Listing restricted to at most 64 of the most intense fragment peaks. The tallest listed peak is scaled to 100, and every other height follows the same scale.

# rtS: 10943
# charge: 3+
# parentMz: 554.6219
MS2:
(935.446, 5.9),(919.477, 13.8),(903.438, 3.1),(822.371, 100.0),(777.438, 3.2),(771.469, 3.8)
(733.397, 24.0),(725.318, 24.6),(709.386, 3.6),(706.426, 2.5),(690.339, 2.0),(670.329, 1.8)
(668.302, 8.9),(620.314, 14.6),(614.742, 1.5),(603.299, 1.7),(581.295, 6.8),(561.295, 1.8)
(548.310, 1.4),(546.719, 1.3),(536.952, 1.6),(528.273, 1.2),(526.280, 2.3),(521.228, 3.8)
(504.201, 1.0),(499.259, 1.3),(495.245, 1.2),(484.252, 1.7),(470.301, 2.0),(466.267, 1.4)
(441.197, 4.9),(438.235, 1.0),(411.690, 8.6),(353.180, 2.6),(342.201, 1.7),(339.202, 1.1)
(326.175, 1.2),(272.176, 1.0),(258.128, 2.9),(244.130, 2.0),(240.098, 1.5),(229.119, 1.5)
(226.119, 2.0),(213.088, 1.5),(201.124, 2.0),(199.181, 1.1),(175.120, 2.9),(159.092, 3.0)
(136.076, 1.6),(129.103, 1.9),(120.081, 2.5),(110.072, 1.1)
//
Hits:
* QEIIDKIPGFWC[+57.0215]R (0.99)
Modified residues: carbamidomethylation on C12
Explained intensity: 62%
Source protein: Nucleosome assembly domain-containing protein (BN1205_082390, B9PTY1)
Measured neutral mass: 1660.844 Da
Residues whose order the peaks leave open: Q1-I7, W11-C12
Fragment ions:
175.12,y1
521.23,y3
668.30,y4
725.32,y5
822.37,y6
411.69,y6++
504.20,y3-NH3
240.10,b2-H2O
353.18,b3-H2O
466.27,b4-H2O
581.30,b5-H2O
709.39,b6-H2O
201.12,int ID-CO
229.12,int ID
244.13,int DK
342.20,int IID
470.30,int IIDK
120.08,imm F
159.09,imm W

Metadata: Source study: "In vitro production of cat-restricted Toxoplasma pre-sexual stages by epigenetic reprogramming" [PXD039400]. Organisms in this study: Homo sapiens and Toxoplasma gondii RH. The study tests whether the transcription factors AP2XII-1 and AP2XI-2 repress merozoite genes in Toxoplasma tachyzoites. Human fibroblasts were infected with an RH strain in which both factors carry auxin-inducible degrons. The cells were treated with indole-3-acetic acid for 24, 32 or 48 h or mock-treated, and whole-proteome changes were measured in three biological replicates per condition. Experimental condition: strain: RH AP2XII-1 mAID / AP2XI-2 mAID; material: infected human foreskin fibroblast cells; genotype: AP2XII-1 and AP2XI-2 conditional double knockdown (auxin-inducible degron); treatment: indole-3-acetic acid (AP2 depletion); time: 48 h; medium: DMEM with 10% fetal bovine serum. The peptides come from proteins digested with trypsin. MS/MS acquired on Q Exactive HF.